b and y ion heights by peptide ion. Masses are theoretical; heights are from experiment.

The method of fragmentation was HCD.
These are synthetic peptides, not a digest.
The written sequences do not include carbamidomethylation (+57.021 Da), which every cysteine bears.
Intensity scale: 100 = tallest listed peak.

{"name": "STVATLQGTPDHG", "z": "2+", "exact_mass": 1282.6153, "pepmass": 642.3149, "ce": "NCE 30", "peakList": [[189.087, 32, "b2"], [213.098, 24, "y2"], [288.155, 34, "b3"], [328.125, 5, "y3"], [356.156, 3, "y7++"], [359.193, 21, "b4"], [412.698, 4, "y8++"], [425.178, 100, "y4"], [460.240, 15, "b5"], [463.222, 4, "y9++"], [498.741, 4, "y10++"], [526.226, 20, "y5"], [573.324, 5, "b6"], [583.247, 63, "y6"], [711.306, 40, "y7"], [824.390, 57, "y8"], [925.437, 72, "y9"], [996.474, 70, "y10"], [1095.543, 17, "y11"]]}

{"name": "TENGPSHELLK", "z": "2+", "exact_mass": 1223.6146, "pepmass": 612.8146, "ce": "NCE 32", "peakList": [[147.113, 54, "y1"], [231.098, 97, "b2"], [260.197, 28, "y2"], [345.140, 11, "b3"], [373.281, 12, "y3"], [402.162, 11, "b4"], [412.237, 19, "y7++"], [426.678, 2, "b8++"], [440.748, 30, "y8++"], [483.220, 3, "b9++"], [497.769, 83, "y9++"], [502.324, 17, "y4"], [562.291, 19, "y10++"], [639.382, 17, "y5"], [723.306, 5, "b7"], [726.414, 10, "y6"], [823.467, 55, "y7"], [852.348, 16, "b8"], [880.489, 69, "y8"], [965.432, 27, "b9"], [994.532, 100, "y9"], [1078.516, 22, "b10"], [1123.574, 4, "y10"]]}

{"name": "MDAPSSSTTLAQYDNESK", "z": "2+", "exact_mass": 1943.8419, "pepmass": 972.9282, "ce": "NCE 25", "peakList": [[147.113, 2, "y1"], [234.145, 5, "y2"], [247.075, 7, "b2"], [318.112, 11, "b3"], [363.187, 2, "y3"], [477.230, 7, "y4"], [502.197, 4, "b5"], [592.257, 7, "y5"], [676.261, 3, "b7"], [755.321, 15, "y6"], [814.376, 100, "y15++"], [849.894, 23, "y16++"], [883.379, 8, "y7"], [954.416, 26, "y8"], [991.440, 6, "b10"], [1067.500, 10, "y9"], [1168.548, 10, "y10"], [1190.536, 3, "b12"], [1269.596, 12, "y11"], [1356.628, 11, "y12"], [1443.660, 8, "y13"], [1530.692, 6, "y14"], [1627.745, 7, "y15"]]}

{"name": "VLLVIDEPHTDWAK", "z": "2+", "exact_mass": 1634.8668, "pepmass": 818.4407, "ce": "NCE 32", "peakList": [[147.113, 8, "y1"], [213.160, 100, "b2"], [218.150, 5, "y2"], [326.244, 74, "b3"], [404.229, 8, "y3"], [425.312, 17, "b4"], [427.711, 2, "y7++"], [519.256, 4, "y4"], [538.396, 2, "b5"], [549.746, 3, "y9++"], [606.288, 10, "y10++"], [620.304, 12, "y5"], [655.822, 5, "y11++"], [712.364, 6, "y12++"], [757.363, 8, "y6"], [768.906, 4, "y13++"], [854.416, 51, "y7"], [983.458, 15, "y8"], [1098.485, 35, "y9"], [1211.569, 44, "y10"], [1310.638, 20, "y11"], [1423.722, 9, "y12"]]}

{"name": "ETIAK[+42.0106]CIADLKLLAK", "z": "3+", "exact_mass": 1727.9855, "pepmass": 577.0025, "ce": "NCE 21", "peakList": [[231.098, 5, "b2"], [343.252, 3, "y6++"], [344.182, 2, "b3"], [400.766, 6, "y7++"], [415.219, 1, "b4"], [436.284, 6, "y8++"], [492.826, 6, "y9++"], [572.842, 89, "y10++"], [657.894, 65, "y11++"], [693.413, 100, "y12++"], [749.955, 38, "y13++"], [800.479, 3, "y14++"], [871.561, 2, "y8"]]}

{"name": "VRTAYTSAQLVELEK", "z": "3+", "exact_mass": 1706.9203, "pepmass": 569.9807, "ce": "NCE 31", "peakList": [[147.113, 20, "y1"], [256.177, 3, "b2"], [276.155, 19, "y2"], [296.166, 2, "b5++"], [309.179, 3, "y5++"], [346.690, 7, "b6++"], [357.224, 2, "b3"], [365.721, 4, "y6++"], [389.239, 33, "y3"], [390.206, 3, "b7++"], [425.725, 4, "b8++"], [428.262, 18, "b4"], [429.750, 2, "y7++"], [489.754, 6, "b9++"], [518.282, 49, "y4"], [546.296, 9, "b10++"], [591.325, 50, "b5"], [595.830, 1, "b11++"], [617.350, 100, "y5"], [640.840, 3, "y11++"], [660.351, 3, "b12++"], [692.373, 33, "b6"], [730.435, 100, "y6"], [779.405, 53, "b7"], [850.442, 44, "b8"], [858.493, 46, "y7"], [929.530, 19, "y8"], [978.500, 45, "b9"], [1016.562, 10, "y9"], [1091.584, 6, "b10"], [1117.610, 2, "y10"], [1319.695, 1, "b12"]]}

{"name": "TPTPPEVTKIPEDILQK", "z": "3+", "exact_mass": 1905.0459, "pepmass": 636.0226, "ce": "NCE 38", "peakList": [[147.113, 24, "y1"], [199.108, 87, "b2"], [275.171, 24, "y2"], [300.155, 16, "b3"], [388.255, 30, "y3"], [397.208, 2, "b4"], [421.735, 34, "y7++"], [478.277, 2, "y8++"], [501.340, 19, "y4"], [616.366, 16, "y5"], [623.304, 8, "b6"], [722.372, 12, "b7"], [745.409, 15, "y6"], [755.430, 10, "y13++"], [803.956, 21, "y14++"], [823.420, 5, "b8"], [842.462, 100, "y7"], [854.480, 2, "y15++"], [951.515, 4, "b9"], [955.546, 14, "y8"], [1083.641, 5, "y9"], [1184.688, 6, "y10"], [1509.852, 4, "y13"]]}

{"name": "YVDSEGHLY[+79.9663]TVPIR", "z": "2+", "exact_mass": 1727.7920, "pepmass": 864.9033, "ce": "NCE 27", "peakList": [[175.119, 21, "y1"], [263.139, 13, "b2"], [288.203, 2, "y2"], [378.166, 11, "b3"], [385.256, 83, "y3"], [465.198, 4, "b4"], [484.324, 10, "y4"], [539.776, 19, "y8++"], [568.287, 25, "y9++"], [585.372, 16, "y5"], [594.241, 6, "b5"], [632.808, 9, "y10++"], [651.262, 4, "b6"], [676.324, 78, "y11++"], [733.837, 100, "y12++"], [783.372, 20, "y13++"], [788.321, 31, "b7"], [828.402, 42, "y6"], [901.405, 21, "b8"], [941.486, 40, "y7"], [1078.545, 15, "y8"], [1135.566, 37, "y9"], [1144.435, 8, "b9"], [1245.482, 6, "b10"], [1264.609, 5, "y10"], [1344.551, 23, "b11"], [1351.641, 6, "y11"], [1466.667, 11, "y12"], [1554.688, 5, "b13"]]}

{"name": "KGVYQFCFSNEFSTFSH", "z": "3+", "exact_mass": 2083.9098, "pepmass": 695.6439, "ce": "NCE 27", "peakList": [[156.077, 52, "y1"], [186.124, 2, "b2"], [243.109, 35, "y2"], [285.192, 10, "b3"], [288.661, 5, "b5++"], [289.632, 2, "y5++"], [362.195, 7, "b6++"], [363.166, 7, "y6++"], [390.177, 24, "y3"], [427.688, 1, "y7++"], [442.210, 15, "b7++"], [448.255, 15, "b4"], [484.709, 2, "y8++"], [491.225, 29, "y4"], [515.744, 4, "b8++"], [528.225, 2, "y9++"], [559.260, 15, "b9++"], [576.314, 35, "b5"], [578.257, 100, "y5"], [601.759, 3, "y10++"], [616.282, 6, "b10++"], [680.803, 58, "b11++"], [723.382, 42, "b6"], [725.325, 88, "y6"], [755.309, 2, "y12++"], [854.368, 26, "y7"], [883.413, 48, "b7"], [950.404, 3, "y15++"], [968.411, 28, "y8"], [1030.481, 30, "b8"], [1055.443, 20, "y9"], [1117.514, 16, "b9"], [1202.511, 7, "y10"], [1231.556, 7, "b10"], [1360.599, 7, "b11"]]}